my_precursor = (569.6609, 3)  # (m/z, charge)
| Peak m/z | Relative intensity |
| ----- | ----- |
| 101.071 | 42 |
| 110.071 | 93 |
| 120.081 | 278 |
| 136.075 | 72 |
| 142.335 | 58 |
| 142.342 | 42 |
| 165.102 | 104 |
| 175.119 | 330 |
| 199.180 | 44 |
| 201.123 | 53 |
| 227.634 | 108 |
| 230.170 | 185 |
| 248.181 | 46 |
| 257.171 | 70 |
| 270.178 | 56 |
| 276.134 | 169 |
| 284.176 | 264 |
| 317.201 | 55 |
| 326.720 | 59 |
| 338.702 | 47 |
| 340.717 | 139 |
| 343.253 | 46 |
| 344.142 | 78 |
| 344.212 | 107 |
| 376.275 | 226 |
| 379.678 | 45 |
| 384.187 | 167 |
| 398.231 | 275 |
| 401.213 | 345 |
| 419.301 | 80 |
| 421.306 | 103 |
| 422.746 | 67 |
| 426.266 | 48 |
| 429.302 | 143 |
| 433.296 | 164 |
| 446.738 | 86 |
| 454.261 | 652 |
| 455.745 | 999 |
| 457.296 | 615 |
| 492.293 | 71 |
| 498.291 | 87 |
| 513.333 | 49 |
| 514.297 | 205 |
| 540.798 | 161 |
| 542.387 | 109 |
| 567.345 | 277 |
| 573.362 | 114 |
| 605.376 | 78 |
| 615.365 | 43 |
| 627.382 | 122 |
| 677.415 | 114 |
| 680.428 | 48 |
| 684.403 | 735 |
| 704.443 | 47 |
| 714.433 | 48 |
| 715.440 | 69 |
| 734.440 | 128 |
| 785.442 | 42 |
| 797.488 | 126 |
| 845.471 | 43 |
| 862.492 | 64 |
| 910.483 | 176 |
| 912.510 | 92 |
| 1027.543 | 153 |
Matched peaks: y1 +R = 175.119 | y3 +PE = 401.213 | y4 +L = 514.297 | y5 +L = 627.382 | y6 +G = 684.403 | y7 +I = 797.488 | y8 +D = 912.510 | y9 +D = 1027.543 | b1 +[+229.1629]-S = 317.201 | b2 +H = 454.261 | b2 2+ = 227.634 | b3 +L = 567.345 | b3 2+ = 284.176 | b4 +L = 680.428 | b4 2+ = 340.717 | b5 2+ +D = 398.231 | b6 +D = 910.483 | b6 2+ = 455.745 | b8 2+ +IG = 540.798 | y3-NH3 = 384.187 | b6-H2O 2+ = 446.738 | a2 = 426.266 | int(LDD) = 344.142 | immonium H = 110.071 | tag ion = 230.170
Sequence: [+229.1629]-SHLLDDIGLLPER [0.99]
Modified residues: a TMT 6/10/11-plex tag on the N-terminus
Molecular formula: C73[13C]4H128N19[15N]O23
Calculated mass: 1705.9566 Da
Mass error: +2.5 ppm
Matched intensity: 61%
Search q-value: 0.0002
Observed mass: 1705.961 Da
Order taken from the database: P11-E12

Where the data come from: The sample derives from Oceanidesulfovibrio marinus. The digestion used trypsin. The mass spectrometer used was Q Exactive Plus, with HCD as the fragmentation method.